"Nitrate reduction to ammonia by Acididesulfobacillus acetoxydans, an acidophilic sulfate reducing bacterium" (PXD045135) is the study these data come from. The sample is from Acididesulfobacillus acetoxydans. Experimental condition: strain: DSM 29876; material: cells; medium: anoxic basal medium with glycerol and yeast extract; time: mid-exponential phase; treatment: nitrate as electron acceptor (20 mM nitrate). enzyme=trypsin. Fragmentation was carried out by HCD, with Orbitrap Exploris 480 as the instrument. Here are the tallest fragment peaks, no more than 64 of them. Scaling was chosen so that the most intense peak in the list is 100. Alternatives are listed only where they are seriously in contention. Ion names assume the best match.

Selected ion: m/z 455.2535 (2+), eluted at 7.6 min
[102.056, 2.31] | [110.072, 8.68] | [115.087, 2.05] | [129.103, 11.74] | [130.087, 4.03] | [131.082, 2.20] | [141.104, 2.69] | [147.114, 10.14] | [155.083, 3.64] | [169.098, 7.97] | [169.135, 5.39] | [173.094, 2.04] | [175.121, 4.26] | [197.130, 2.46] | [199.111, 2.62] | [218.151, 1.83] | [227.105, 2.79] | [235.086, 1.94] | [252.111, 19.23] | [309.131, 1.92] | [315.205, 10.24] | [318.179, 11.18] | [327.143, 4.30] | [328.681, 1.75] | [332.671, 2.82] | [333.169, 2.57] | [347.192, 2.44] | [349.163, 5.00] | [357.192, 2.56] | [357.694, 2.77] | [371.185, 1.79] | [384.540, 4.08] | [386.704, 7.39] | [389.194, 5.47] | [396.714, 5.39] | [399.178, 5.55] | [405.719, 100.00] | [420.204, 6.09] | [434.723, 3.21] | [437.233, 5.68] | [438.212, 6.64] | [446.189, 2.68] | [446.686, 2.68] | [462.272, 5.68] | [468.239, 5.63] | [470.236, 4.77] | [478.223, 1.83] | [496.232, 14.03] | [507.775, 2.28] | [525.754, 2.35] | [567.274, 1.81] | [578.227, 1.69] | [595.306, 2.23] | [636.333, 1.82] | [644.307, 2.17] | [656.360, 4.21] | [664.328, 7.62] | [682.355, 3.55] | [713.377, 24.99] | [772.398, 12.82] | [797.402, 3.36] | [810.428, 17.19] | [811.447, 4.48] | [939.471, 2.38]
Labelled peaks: 110.07 (imm. H), 129.10 (y1-H2O), 130.09 (y1-NH3), 141.10 (int PA-CO), 147.11 (y1), 155.08 (int PG), 169.10 (int PA), 169.14 (a2), 197.13 (b2), 218.15 (y2), 252.11 (int GGH), 315.21 (y3), 328.68 (y6++), 349.16 (int PGGH), 357.19 (y7++), 399.18 (int GGHF), 405.72 (y8++), 462.27 (y4), 496.23 (int PGGHF), 595.31 (b6), 656.36 (y6), 713.38 (y7), 810.43 (y8)
Match: VPGGHFPAK
Probability: 99%
Other candidates: none
Calculated mass: 908.4868 Da; Share of listed intensity explained: 63%; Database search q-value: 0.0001; Measured neutral mass: 908.492 Da